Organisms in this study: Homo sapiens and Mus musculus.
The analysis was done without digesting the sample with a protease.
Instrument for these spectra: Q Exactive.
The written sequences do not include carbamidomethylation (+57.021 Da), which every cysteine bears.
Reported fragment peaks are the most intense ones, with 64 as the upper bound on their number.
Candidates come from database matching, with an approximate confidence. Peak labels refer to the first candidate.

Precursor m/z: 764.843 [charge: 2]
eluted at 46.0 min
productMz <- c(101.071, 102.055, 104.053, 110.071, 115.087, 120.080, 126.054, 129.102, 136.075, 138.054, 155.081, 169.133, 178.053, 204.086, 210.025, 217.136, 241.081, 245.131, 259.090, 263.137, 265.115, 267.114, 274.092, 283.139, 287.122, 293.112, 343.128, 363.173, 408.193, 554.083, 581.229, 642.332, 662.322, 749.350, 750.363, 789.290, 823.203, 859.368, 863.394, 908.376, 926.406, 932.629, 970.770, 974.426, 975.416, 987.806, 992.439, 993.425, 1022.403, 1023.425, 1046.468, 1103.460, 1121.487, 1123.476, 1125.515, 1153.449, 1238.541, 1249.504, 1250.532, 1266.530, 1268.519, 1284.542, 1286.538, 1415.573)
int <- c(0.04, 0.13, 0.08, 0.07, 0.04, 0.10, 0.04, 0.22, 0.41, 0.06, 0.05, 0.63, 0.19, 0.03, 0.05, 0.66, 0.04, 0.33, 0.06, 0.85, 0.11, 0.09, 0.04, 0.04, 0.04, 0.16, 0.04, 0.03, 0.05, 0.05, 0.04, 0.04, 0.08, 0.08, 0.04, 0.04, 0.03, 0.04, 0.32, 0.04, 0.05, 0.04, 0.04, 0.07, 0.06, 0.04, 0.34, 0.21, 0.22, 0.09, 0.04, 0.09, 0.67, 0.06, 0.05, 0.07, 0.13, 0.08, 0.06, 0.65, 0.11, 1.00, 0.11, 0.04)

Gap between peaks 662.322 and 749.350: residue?
Difference 87.028, in line with serine (S) (residue mass 87.032).

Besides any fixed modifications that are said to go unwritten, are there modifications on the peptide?
No, nothing to report.

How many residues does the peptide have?
Number of residues: 12.

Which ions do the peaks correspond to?
y2+ +PF (263.137), y5+ +REN (662.322), y6+ +S (749.350), y7+ +N (863.394), y8+ +E (992.439), y9+ +E (1121.487), y10+ +Y (1284.542), y11+ +M (1415.573), b2+ +LM (245.131), b3+ +Y (408.193), b10+ (1266.530), y8-H2O+ (974.426), y8-NH3+ (975.416), y9-H2O+ (1103.460), b10-NH3+ (1249.504), a2+ (217.136), a10+ (1238.541), int. EE-H2O (241.081), int. EE (259.090), int. YE-CO (265.115), int. YE (293.112), imm(E) (102.055), imm(M) (104.053), imm(F) (120.080), imm(Y) (136.075)

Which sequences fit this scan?
LMYEENSRENPF
Reliability: 0.99
Alternatives: nothing close

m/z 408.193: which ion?
m/z 408.193 is b3+: the first 3 residues (LMY), charge 1+.

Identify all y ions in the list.
y2, y5, y6, y7, y8, y9, y10 and y11.

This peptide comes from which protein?
Secretogranin-2 (Scg2, Q03517, Mus musculus), residues 170 to 181.